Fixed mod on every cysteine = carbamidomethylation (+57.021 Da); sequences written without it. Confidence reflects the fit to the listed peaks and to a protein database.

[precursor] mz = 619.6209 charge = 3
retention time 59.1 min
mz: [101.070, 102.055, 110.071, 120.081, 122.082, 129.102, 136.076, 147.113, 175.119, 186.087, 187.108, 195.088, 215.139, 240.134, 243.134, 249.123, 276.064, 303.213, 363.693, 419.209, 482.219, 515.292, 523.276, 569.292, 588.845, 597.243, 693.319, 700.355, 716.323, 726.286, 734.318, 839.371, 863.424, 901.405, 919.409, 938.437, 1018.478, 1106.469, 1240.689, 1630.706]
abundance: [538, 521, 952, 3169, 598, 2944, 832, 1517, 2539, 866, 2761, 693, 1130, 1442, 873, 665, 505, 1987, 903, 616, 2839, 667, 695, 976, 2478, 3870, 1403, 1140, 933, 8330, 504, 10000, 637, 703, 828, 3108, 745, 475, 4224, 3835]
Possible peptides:
#1 EKSELM(ox)GQVLEDCFR: very likely
Precursor error: -1.9 ppm
Bonds covered: 6 of 14
Species: Drosophila melanogaster
Neutral mass: 1855.841 Da
Identified fragments:
Q immonium 101.070
a1 102.055
F immonium 120.081
y1 175.119
internal GQ 186.087
internal EL-CO 215.139
b2-H2O 240.134
internal EL 243.134
internal DC 276.064
y3 482.219
b5-H2O 569.292
y4 597.243
b6-H2O 716.323
y5 726.286
y6 839.371
b8-H2O 901.405
b8 919.409
y7 938.437
b9 1018.478

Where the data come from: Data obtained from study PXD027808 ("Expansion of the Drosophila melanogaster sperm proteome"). The sample was prepared from Drosophila melanogaster. Recorded for this sample: strain: w1118; material: sperm from seminal vesicles; time: 7 days old; medium: cornmeal medium. The protein sample was treated with trypsin for digestion. The instrument in this experiment was Q Exactive.